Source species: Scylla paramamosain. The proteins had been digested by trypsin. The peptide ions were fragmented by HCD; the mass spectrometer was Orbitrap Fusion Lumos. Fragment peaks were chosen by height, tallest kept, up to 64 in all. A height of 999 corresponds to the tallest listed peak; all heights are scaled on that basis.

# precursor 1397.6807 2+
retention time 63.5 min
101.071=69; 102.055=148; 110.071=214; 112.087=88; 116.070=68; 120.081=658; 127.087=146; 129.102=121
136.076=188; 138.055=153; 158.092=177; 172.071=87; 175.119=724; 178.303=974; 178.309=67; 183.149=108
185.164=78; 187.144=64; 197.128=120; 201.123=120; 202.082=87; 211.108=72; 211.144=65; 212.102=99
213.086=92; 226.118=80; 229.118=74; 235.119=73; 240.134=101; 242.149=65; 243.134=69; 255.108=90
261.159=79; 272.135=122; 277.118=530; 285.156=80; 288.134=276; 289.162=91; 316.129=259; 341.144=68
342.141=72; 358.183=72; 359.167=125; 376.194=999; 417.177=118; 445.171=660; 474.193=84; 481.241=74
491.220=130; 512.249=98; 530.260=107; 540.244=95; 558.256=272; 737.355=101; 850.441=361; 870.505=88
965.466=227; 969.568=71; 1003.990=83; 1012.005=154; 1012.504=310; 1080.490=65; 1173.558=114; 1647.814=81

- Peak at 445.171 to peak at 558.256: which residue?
  The residue matching the gap of 113.085 is leucine or isoleucine (L/I), residue mass 113.084.

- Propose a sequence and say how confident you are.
  (pyro)-QGFEIVDGNLQNFIRDDLFVDSNR (0.99)

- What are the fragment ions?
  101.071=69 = imm. Q; 102.055=148 = imm. E; 110.071=214 = ?; 112.087=88 = imm. R-17; 116.070=68 = ?; 120.081=658 = imm. F; 127.087=146 = ?; 129.102=121 = ?
136.076=188 = ?; 138.055=153 = ?; 158.092=177 = y1-17; 172.071=87 = internal GN; 175.119=724 = y1; 178.303=974 = ?; 178.309=67 = ?; 183.149=108 = ?
185.164=78 = ?; 187.144=64 = ?; 197.128=120 = ?; 201.123=120 = internal DL-28; 202.082=87 = internal SN; 211.108=72 = ?; 211.144=65 = ?; 212.102=99 = ?
213.086=92 = ?; 226.118=80 = ?; 229.118=74 = internal DL; 235.119=73 = ?; 240.134=101 = ?; 242.149=65 = internal LQ; 243.134=69 = internal EI; 255.108=90 = ?
261.159=79 = internal FI; 272.135=122 = y2-17; 277.118=530 = internal FE; 285.156=80 = internal GNL; 288.134=276 = a3; 289.162=91 = y2; 316.129=259 = b3; 341.144=68 = ?
342.141=72 = ?; 358.183=72 = y3-18; 359.167=125 = y3-17; 376.194=999 = y3; 417.177=118 = a4; 445.171=660 = b4; 474.193=84 = y4-17; 481.241=74 = ?
491.220=130 = y4; 512.249=98 = ?; 530.260=107 = a5; 540.244=95 = b5-18; 558.256=272 = b5; 737.355=101 = y6; 850.441=361 = y7; 870.505=88 = ?
965.466=227 = y8; 969.568=71 = ?; 1003.990=83 = ?; 1012.005=154 = y17^2; 1012.504=310 = y17^2 isotope; 1080.490=65 = y9; 1173.558=114 = ?; 1647.814=81 = ?